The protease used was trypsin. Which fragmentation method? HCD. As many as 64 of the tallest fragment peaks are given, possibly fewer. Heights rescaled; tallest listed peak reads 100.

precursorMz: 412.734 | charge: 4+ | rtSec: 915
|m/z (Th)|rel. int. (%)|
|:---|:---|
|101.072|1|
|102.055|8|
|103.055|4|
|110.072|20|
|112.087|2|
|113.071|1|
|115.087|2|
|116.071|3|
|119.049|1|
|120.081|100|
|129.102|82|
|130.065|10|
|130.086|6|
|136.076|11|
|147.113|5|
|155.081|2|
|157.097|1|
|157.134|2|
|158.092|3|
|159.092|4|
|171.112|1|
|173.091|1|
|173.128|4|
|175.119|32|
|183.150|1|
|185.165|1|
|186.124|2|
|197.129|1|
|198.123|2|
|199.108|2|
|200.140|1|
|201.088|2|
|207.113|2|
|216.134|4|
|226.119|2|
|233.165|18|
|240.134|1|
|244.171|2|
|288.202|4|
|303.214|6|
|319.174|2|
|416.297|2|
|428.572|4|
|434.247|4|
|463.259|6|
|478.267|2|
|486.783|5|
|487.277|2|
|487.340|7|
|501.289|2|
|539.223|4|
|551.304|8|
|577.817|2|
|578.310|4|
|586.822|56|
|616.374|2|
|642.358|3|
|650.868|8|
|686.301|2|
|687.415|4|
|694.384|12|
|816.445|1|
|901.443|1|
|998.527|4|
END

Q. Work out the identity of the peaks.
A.
m/z 175.119: y1
m/z 303.214: y2
m/z 416.297: y3
m/z 487.340: y4
m/z 244.171: y4++
m/z 616.374: y5
m/z 687.415: y6
m/z 486.783: y8++
m/z 551.304: y9++
m/z 586.822: y10++
m/z 650.868: y11++
m/z 434.247: y11+++
m/z 694.384: y12++
m/z 463.259: y12+++
m/z 158.092: y1-NH3
m/z 200.140: y3-NH3++
m/z 478.267: y8-NH3++
m/z 577.817: y10-H2O++
m/z 578.310: y10-NH3++
m/z 642.358: y11-NH3++
m/z 233.165: a2
m/z 173.091: internal-AE-CO
m/z 198.123: internal-SK-H2O
m/z 201.088: internal-AE
m/z 216.134: internal-SK
m/z 102.055: imm E
m/z 112.087: imm R-NH3
m/z 120.081: imm F

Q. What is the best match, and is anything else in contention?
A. FLSKAEREAEALKR
Estimated confidence: 0.99

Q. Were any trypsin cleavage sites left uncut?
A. 3 missed: after K4, R7 and K13.

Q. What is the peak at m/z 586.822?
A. The peak at m/z 586.822 comes from y10++, that is, the last 10 residues (AEREAEALKR), charge 2+.

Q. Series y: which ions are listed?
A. y1, y2, y3, y4, y5, y6, y8, y9, y10, y11 and y12.